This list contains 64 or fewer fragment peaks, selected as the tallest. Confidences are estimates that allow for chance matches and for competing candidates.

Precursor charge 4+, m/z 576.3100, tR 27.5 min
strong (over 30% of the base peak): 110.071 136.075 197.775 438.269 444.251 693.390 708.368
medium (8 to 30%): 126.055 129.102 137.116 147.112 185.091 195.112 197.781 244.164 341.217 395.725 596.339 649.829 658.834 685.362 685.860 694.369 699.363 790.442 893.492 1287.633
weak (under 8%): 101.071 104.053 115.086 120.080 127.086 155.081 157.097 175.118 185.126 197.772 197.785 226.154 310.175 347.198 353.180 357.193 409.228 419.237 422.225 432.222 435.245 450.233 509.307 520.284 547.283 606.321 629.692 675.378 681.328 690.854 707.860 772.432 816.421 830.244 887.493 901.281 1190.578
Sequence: KPMKN[+0.9840]KPGPYSSVPPPSAPPPK
Conf.: almost certain
Theoretical neutral mass: 2301.2191 Da; Error: -3.6 ppm; Explained intensity: 68%; Backbone bonds with an ion: 12 of 21; Precursor neutral mass: 2301.211 Da; Residues whose order the peaks leave open: K1-P2, K4-S12
Assigned peaks: 104.053 [Imm-M] | 127.086 [internal-PG-CO] | 129.102 [y1-H2O] | 136.075 [Imm-Y] | 147.112 [y1] | 155.081 [internal-PG] | 157.097 [internal-PS-CO] | 185.091 [internal-PS] | 195.112 [internal-PP] | 226.154 [b2] | 244.164 [y2] | 341.217 [y3] | 347.198 [y7^2] | 353.180 [internal-PPSA] | 357.193 [b3] | 395.725 [y8^2] | 435.245 [y9-H2O^2] | 438.269 [y4] | 444.251 [y9^2] | 450.233 [internal-PPPSA] | 509.307 [y5] | 547.283 [internal-PPPSAP] | 596.339 [y6] | 649.829 [b12-H2O^2] | 658.834 [b12^2] | 675.378 [y7-H2O] | 693.390 [y7] | 699.363 [b13-H2O^2] | 708.368 [b13^2] | 772.432 [y8-H2O] | 790.442 [y8] | 887.493 [y9]

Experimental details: Taxonomy: Homo sapiens. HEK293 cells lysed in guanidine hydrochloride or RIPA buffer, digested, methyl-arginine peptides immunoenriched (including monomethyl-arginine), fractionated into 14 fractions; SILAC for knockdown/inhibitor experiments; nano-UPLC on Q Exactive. Sample details: strain: HEK293; material: cells; method: SILAC labelling; fraction: 04. Digestion of the proteins employed trypsin. The data were collected using HCD fragmentation.